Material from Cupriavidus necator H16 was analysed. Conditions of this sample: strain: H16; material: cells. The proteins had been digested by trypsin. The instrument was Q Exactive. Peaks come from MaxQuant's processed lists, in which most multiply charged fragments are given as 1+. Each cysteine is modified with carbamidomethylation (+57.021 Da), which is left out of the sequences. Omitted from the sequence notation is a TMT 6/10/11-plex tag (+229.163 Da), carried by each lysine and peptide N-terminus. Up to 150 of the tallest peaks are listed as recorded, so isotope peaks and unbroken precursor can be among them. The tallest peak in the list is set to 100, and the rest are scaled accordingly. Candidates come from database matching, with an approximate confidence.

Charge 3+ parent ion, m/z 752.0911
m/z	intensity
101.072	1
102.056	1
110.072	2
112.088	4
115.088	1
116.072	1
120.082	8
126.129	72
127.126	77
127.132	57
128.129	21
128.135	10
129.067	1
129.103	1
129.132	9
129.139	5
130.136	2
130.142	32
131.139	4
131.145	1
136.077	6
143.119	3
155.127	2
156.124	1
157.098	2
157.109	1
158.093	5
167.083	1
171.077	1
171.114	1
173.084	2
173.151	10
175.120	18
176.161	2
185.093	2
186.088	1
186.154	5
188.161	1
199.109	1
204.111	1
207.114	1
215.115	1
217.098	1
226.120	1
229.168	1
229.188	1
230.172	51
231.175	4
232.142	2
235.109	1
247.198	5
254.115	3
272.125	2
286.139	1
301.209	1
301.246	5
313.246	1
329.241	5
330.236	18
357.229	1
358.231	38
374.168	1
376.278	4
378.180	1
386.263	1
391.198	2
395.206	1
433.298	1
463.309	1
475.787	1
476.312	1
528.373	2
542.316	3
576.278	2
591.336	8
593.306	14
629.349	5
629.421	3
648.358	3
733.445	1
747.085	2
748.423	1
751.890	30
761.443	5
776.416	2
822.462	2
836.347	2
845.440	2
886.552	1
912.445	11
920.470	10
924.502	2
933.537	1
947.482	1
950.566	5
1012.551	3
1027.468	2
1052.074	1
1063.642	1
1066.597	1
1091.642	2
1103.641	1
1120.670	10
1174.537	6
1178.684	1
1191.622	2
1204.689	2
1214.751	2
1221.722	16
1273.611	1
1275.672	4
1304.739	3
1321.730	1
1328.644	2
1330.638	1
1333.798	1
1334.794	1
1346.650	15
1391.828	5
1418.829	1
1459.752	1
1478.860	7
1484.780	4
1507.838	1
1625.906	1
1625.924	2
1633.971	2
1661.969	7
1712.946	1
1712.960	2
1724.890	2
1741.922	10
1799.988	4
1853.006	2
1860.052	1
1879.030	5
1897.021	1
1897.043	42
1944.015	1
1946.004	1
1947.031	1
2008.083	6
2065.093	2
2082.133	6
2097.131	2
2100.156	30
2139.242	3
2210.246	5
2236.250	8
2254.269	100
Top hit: QPSSFSGITGIKPTYGR
Confidence: 99%
Theoretical neutral mass: 2253.2523 Da
Mass error: -0.4 ppm
Intensity explained: 71%
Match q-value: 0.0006
Source protein: Glutamyl-tRNA(Gln) amidotransferase subunit A (gatA, Q0KFF8)
Residues: 182-198
Protein's organism: Cupriavidus necator
Measured neutral mass: 2253.251 Da
Stretches of unproven order: P13-T14
Marked peaks: 2254.269 prec | 127.126 reporter | 126.129 reporter | 127.132 reporter | 230.172 intact tag | 1897.043 y16 | 358.231 b1 | 130.142 reporter | 128.129 reporter | 330.236 a1 | 175.120 y1 | 1221.722 y9 | 593.306 y5 | 1120.670 y8 | 920.470 b7 | 128.135 reporter | 129.132 reporter | 120.082 Imm-F | 1478.860 y12 | 1661.969 b12 | 136.077 Imm-Y | 1391.828 y11 | 129.139 reporter | 158.093 y1-NH3 | 629.349 b4 | 950.566 y6 | 1879.030 y16-H2O | 131.139 reporter | 1799.988 y15 | 231.175 intact tag iso1 | 112.088 Imm-R-NH3 | 254.115 internal-PSS-H2O | 542.316 b3 | 629.421 internal-TGIK | 1625.924 y13 | 130.136 reporter | 1712.960 y14 | 232.142 y2 | 776.416 b5 | 272.125 internal-PSS | 1204.689 y9-NH3 | 845.440 b6-H2O | 1633.971 a12 | 576.278 y5-NH3 | 528.373 internal-GIK | 1191.622 b10 | 101.072 Imm-Q | 378.180 y3-NH3 | 395.206 y3 | 157.109 y1-H2O | 933.537 y6-NH3 | 475.787 y6^2 | 1063.642 y7 | 748.423 a5 | 215.115 y2-NH3 | 1103.641 y8-NH3 | 131.145 reporter | 1860.052 b14